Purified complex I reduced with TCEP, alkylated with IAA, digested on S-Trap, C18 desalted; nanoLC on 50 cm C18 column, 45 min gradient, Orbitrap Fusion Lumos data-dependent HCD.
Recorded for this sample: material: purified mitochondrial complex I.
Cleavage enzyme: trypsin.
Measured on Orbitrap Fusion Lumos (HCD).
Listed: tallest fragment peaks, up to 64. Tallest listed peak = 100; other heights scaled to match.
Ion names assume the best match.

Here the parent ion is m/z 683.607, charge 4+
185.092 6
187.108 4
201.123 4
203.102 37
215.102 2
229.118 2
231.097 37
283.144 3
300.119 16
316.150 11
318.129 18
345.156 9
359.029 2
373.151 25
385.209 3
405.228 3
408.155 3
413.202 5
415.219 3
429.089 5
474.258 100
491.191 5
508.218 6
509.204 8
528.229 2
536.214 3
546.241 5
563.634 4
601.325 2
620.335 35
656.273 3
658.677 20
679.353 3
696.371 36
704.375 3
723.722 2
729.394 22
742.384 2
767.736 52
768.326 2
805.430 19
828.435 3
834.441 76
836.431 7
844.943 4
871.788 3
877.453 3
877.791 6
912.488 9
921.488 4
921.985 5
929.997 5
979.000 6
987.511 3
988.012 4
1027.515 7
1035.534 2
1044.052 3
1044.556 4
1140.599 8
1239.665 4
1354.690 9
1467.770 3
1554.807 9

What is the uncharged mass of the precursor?
2730.399 Da, calculated as (m/z − 1.00728) × 4.

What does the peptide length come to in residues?
25 residues.

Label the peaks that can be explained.
187.108 is internal-DV-CO | 201.123 is internal-SI | 203.102 is a_2+ | 215.102 is internal-DV | 229.118 is internal-ID | 231.097 is b_2+ | 300.119 is b_3-H2O+ | 316.150 is internal-SID | 318.129 is b_3+ | 385.209 is internal-VLDG | 405.228 is y_3+ | 413.202 is b_4-H2O+ | 415.219 is internal-SIDV | 474.258 is y_8++ | 528.229 is b_5-H2O+ | 546.241 is b_5+ | 563.634 is y_15+++ | 601.325 is y_16+++ | 620.335 is y_17+++ | 658.677 is y_18+++ | 679.353 is parent-NH3++++ | 696.371 is y_19+++ | 704.375 is y_6+ | 729.394 is y_20+++ | 767.736 is y_21+++ | 805.430 is y_22+++ | 834.441 is y_23+++ | 836.431 is y_15-NH3++ | 844.943 is y_15++ | 877.453 is y_24+++ | 877.791 is y_24+++ isotope | 921.488 is y_17-NH3++ | 921.985 is y_17-NH3++ isotope | 929.997 is y_17++ | 979.000 is y_18-NH3++ | 987.511 is y_18++ | 988.012 is y_18++ isotope | 1035.534 is y_19-NH3++ | 1044.052 is y_19++ | 1044.556 is y_19++ isotope

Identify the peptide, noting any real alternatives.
{"TESIDVLDGLGSNIRVDSRGLEVMR": "confident"}